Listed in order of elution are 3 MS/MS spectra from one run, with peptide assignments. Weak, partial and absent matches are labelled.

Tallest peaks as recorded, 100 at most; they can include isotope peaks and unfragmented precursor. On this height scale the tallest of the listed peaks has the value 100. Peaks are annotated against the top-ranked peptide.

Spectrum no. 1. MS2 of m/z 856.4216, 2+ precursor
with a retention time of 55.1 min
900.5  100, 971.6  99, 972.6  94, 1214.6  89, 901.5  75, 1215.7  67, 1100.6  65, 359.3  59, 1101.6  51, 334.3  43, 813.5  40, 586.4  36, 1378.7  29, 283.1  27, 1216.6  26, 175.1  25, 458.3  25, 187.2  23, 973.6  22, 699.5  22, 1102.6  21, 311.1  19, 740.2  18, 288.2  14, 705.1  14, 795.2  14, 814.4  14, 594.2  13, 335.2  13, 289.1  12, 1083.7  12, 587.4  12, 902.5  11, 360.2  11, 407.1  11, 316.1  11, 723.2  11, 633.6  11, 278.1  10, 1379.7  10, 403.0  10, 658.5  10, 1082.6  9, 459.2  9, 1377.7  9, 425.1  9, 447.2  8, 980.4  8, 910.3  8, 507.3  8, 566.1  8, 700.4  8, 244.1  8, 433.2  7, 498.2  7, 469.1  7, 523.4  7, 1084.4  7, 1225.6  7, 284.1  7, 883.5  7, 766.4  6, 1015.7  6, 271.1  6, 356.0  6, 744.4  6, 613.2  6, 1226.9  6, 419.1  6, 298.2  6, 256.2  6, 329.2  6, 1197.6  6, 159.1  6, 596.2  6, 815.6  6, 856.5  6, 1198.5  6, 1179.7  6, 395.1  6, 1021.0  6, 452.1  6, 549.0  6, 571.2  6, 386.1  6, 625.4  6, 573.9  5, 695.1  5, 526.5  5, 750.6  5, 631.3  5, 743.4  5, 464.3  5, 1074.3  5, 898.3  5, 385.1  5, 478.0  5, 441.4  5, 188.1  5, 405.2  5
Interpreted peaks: 175.1 -> y1 +R; 288.2 -> y2 +I; 359.3 -> y3 +A; 458.3 -> y4 +V; 586.4 -> y5 +Q; 699.5 -> y6 +L; 901.5 -> y8 +SN[Deamidated]; 1101.6 -> y10 +EA; 1215.7 -> y11 +N; 1378.7 -> y12 +Y; 187.2 -> b2 +GE; 334.3 -> b3 +F; 740.2 -> b6 +YNE; 898.3 -> b8 +AS; 271.1 -> y2-NH3; 441.4 -> y4-NH3; 883.5 -> y8-H2O; 1083.7 -> y10-H2O; 1197.6 -> y11-H2O; 316.1 -> b3-H2O; 594.2 -> b5-NH3; 723.2 -> b6-NH3; 159.1 -> a2; 469.1 -> a4; 360.2 -> y3 13C; 459.2 -> y4 13C; 587.4 -> y5 13C; 700.4 -> y6 13C; 902.5 -> y8 13C; 1102.6 -> y10 13C; 1216.6 -> y11 13C; 1379.7 -> y12 13C
Proposed peptides:
* GEFYNEASN[Deamidated]LQVAIR 0.60
* GEFYNEASNLQVAIR via the M+1 peak 0.20
* GEFYN[Deamidated]EASNLQVAIR 0.15
Species: Homo sapiens

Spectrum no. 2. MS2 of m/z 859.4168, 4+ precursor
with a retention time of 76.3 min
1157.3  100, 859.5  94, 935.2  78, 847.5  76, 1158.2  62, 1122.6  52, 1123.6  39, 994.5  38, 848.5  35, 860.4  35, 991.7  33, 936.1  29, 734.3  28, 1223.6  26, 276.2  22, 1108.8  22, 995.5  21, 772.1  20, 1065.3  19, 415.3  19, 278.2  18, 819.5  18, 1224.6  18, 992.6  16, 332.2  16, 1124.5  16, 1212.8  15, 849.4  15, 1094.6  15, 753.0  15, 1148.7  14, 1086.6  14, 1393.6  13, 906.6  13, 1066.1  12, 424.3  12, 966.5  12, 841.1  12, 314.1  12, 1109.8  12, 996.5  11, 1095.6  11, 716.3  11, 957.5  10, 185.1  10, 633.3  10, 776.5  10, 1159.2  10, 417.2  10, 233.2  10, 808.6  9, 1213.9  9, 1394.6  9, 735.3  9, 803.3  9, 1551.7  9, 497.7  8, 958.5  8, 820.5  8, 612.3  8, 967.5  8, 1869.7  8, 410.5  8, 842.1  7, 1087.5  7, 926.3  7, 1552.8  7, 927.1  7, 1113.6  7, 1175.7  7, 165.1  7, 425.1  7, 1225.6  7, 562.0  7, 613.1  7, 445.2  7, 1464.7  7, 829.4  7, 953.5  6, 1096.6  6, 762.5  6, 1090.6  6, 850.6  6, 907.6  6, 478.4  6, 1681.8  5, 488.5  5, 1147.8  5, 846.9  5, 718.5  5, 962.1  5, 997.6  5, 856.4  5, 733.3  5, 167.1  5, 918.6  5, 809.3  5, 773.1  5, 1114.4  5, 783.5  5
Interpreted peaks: 278.2 -> y2 +MK; 478.4 -> y4 +SI; 856.4 -> y7 +TYN; 957.5 -> y8 +T; 1086.6 -> y9 +E; 1223.6 -> y10 +H; 612.3 -> y10²⁺; 1393.6 -> y12 +GI; 1464.7 -> y13 +A; 1551.7 -> y14 +S; 776.5 -> y14²⁺; 841.1 -> y15²⁺ +E; 906.6 -> y16²⁺ +M; 935.2 -> y17²⁺ +G; 991.7 -> y18²⁺ +I; 1065.3 -> y19²⁺ +F; 1108.8 -> y20²⁺ +S; 1157.3 -> y21²⁺ +P; 772.1 -> y21³⁺; 633.3 -> b5; 734.3 -> b6 +T; 847.5 -> b7 +L; 424.3 -> b7²⁺; 994.5 -> b8 +F; 497.7 -> b8²⁺; 1122.6 -> b9 +Q; 562.0 -> b9²⁺; 716.3 -> b6-H2O; 829.4 -> b7-H2O; 276.2 -> a2; 819.5 -> a7; 966.5 -> a8; 1094.6 -> a9; 735.3 -> b6 13C; 848.5 -> b7 13C; 995.5 -> b8 13C; 1087.5 -> y9 13C; 1123.6 -> b9 13C; 1224.6 -> y10 13C; 1394.6 -> y12 13C; 1552.8 -> y14 13C
Proposed peptides:
* FRCPETLFQPSFIGMESAGIHETTYNSIMK 0.90
Calculated monoisotopic mass: 3433.6145 Da
Precursor error: +6.9 ppm
Intensity explained: 56%

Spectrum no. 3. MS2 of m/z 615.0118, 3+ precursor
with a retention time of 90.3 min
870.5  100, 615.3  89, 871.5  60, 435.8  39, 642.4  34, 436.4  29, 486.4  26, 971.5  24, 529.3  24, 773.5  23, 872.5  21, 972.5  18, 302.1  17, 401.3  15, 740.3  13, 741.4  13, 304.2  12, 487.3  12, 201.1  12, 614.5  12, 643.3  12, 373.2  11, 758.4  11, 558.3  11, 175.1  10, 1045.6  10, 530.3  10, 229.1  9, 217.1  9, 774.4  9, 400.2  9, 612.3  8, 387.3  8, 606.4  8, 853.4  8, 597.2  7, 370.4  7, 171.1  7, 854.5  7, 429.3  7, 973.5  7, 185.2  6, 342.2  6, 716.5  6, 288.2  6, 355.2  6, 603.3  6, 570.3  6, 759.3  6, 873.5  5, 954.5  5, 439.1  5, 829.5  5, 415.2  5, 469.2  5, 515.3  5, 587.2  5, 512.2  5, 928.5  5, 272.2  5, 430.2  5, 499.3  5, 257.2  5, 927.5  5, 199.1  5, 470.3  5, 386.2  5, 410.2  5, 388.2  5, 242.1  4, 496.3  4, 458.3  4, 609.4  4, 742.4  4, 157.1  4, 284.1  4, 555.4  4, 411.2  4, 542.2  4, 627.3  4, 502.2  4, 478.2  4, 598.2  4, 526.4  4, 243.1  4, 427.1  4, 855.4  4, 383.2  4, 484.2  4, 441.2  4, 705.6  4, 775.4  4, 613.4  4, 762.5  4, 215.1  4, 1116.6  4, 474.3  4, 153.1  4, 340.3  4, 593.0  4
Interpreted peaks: none
Proposed peptides: no reliable match

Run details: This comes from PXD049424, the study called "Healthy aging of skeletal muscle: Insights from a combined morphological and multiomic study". Sample organism: Homo sapiens. Sample details: material: skeletal muscle biopsy; clinical group: healthy (no neuromuscular disorder); extract: whole tissue protein lysate, tryptic digest. Peptides were generated by digestion with trypsin. Acquisition details: instrument Orbitrap Fusion Lumos, fragmentation HCD. Fragment m/z values are accurate only to about 0.5.